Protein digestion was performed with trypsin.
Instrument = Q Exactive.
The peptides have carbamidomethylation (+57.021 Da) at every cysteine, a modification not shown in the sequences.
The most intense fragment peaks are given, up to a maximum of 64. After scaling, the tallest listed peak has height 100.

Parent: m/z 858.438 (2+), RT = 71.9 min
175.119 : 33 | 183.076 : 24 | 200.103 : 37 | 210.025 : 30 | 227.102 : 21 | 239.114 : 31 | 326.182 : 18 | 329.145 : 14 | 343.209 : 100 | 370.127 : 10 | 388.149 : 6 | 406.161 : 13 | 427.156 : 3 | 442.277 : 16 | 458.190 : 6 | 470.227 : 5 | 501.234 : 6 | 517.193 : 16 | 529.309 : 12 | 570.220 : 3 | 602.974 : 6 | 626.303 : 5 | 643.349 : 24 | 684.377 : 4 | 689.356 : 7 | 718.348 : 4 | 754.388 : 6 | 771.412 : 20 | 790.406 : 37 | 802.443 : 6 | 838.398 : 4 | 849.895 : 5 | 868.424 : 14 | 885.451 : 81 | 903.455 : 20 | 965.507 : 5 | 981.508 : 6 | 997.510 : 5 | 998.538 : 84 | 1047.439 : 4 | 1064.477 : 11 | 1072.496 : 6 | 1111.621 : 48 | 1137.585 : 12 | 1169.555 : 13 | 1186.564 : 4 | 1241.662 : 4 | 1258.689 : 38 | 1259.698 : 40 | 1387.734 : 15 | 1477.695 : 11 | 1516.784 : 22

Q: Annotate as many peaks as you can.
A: y1 175.119, y3 343.209, y4 442.277, y5 529.309, y6 643.349, y7 771.412, y8 885.451, y9 998.538, y10 1111.621, y11 1258.689, y12 1387.734, y13 1516.784, b2 200.103, b3 329.145, b4 458.190, y3-NH3 326.182, y7-NH3 754.388, y8-NH3 868.424, y9-NH3 981.508, y11-NH3 1241.662, b2-NH3 183.076, b10-H2O 1169.555, int(EEF-H2O) 388.149, int(EEF) 406.161, y11 M+1 1259.698

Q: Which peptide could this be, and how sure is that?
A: AQEEFLLNQNSVPAR - very high

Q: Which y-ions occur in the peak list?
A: y1, y3, y4, y5, y6, y7, y8, y9, y10, y11, y12 and y13.

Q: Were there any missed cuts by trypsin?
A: No missed cleavages.